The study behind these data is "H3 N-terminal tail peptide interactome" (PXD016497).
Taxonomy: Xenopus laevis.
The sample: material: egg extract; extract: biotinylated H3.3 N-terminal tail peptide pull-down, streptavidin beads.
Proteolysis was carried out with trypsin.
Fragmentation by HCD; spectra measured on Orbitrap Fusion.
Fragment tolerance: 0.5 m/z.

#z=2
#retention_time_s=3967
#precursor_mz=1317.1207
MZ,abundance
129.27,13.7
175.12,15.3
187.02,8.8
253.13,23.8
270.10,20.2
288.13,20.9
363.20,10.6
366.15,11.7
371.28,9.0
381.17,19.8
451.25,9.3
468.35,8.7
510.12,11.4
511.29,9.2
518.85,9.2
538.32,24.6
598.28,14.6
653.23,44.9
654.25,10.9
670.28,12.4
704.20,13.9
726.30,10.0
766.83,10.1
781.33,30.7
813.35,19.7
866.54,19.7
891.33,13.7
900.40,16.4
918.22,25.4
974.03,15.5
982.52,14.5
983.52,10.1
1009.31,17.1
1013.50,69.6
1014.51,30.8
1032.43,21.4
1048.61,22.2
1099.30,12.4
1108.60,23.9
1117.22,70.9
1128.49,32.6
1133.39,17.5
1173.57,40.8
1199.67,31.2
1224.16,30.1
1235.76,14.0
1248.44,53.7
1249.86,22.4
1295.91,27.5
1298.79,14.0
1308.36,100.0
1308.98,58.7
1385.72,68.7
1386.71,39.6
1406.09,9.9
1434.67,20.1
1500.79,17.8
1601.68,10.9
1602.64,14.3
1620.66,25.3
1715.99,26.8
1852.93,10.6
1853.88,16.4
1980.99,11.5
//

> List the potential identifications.
SVTIHDQHNTDWADLSSQFYLR
Est. probability: 0.99
Close rivals: none

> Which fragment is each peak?
- 175.12: y1
- 187.02: b2
- 270.10: b3-H2O or y2-H2O
- 288.13: b3 or y2
- 451.25: y3
- 538.32: b5
- 598.28: y4
- 653.23: b6
- 654.25: b6 M+1
- 726.30: y5
- 781.33: b7
- 813.35: y6
- 900.40: y7 or b8-H2O
- 1013.50: y8
- 1014.51: y8 M+1
- 1032.43: b9
- 1048.61: y17^2
- 1117.22: y18^2
- 1128.49: y9
- 1133.39: b10
- 1173.57: y19^2 or b20^2
- 1199.67: y10
- 1224.16: y20^2
- 1248.44: b11
- 1308.36: precursor-H2O^2
- 1308.98: precursor-NH3^2
- 1385.72: y11
- 1386.71: y11 M+1
- 1434.67: b12
- 1500.79: y12
- 1601.68: y13
- 1602.64: b14-H2O
- 1620.66: b14
- 1852.93: y15
- 1980.99: y16

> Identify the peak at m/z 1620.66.
m/z 1620.66 is identified as b14, representing the first 14 residues (SVTIHDQHNTDWAD), charge 1+.

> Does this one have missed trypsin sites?
None were missed.